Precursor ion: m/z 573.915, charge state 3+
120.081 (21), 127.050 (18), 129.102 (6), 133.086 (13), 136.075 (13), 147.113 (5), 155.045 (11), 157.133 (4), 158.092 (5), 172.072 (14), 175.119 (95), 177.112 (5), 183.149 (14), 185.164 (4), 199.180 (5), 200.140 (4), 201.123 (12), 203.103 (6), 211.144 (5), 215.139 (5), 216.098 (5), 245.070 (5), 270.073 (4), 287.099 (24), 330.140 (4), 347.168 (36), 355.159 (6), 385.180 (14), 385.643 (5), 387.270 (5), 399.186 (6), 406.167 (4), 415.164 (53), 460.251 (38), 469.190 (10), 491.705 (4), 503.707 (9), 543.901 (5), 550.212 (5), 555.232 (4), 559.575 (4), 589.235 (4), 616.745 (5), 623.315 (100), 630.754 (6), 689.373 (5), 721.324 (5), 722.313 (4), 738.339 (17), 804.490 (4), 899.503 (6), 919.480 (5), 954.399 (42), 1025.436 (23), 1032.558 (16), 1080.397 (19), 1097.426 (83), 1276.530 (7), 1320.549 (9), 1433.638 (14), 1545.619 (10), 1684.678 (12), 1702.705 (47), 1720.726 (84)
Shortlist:
1. GNDIVC[Carbamidomethyl]TAIDYLGDR, carrying a calcium ion in place of two protons (+37.947 Da) at an undetermined site, 90%
From protein: Mandelate racemase/muconate lactonizing enzyme C-terminal domain-containing protein (BJF96_g3014, A0A2J8F7A9) | Residues: 60-74 | Protein's organism: Verticillium dahliae | Neutral mass: 1718.723 Da
Ion assignments: imm(Y) at 136.08, b2-NH3 at 155.05, y1-NH3 at 158.09, b2 at 172.07, y1 at 175.12, b3-NH3 at 270.07, b3 at 287.10, y3-NH3 at 330.14, y3 at 347.17, y4 at 460.25, y5 at 623.32, b10-NH3 at 1080.40, b10 at 1097.43, y11 at 1320.55, y12 at 1433.64, b14 at 1545.62

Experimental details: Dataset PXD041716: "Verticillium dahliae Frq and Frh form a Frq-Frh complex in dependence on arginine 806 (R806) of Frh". Sample: Verticillium dahliae JR2. The sample: strain: JR2; material: mycelium; medium: simulated xylem medium; time: 2 days; extract: GFP pull-down eluate. The protease here was trypsin. Acquisition was done on Q Exactive HF. Where isotope peaks gave a fragment's charge, it was converted to its singly charged m/z.